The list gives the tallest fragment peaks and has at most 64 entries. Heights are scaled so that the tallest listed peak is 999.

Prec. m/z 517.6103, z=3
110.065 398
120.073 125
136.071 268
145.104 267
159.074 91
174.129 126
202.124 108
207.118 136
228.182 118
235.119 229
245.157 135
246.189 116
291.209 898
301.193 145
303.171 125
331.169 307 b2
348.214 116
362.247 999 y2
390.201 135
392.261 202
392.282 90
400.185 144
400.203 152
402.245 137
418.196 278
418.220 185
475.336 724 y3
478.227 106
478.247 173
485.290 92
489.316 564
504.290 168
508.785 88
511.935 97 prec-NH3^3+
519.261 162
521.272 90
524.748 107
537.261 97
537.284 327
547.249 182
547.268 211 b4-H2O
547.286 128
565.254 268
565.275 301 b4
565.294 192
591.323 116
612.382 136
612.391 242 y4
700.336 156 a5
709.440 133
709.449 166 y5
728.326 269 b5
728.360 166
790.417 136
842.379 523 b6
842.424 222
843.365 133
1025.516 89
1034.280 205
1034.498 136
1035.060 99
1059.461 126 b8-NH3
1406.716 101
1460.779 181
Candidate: (+144.10)-GESFYNPHIAK(+144.10)
Estimated probability: 99%
Formula: C66[13C]6H107N17[15N]2O19 | Calculated monoisotopic mass: 1549.8133 Da | Intensity explained: 31% | Backbone bonds with an ion: 7 of 10 | Order not fixed by the main ion series: G1-E2, S3-F4, A10-K11

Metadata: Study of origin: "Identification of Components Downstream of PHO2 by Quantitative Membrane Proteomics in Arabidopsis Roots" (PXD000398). Taxonomy: Arabidopsis thaliana. Sample conditions: material: root; fraction: SCX fraction 48. Proteins were proteolysed with trypsin. The data come from TripleTOF 5600.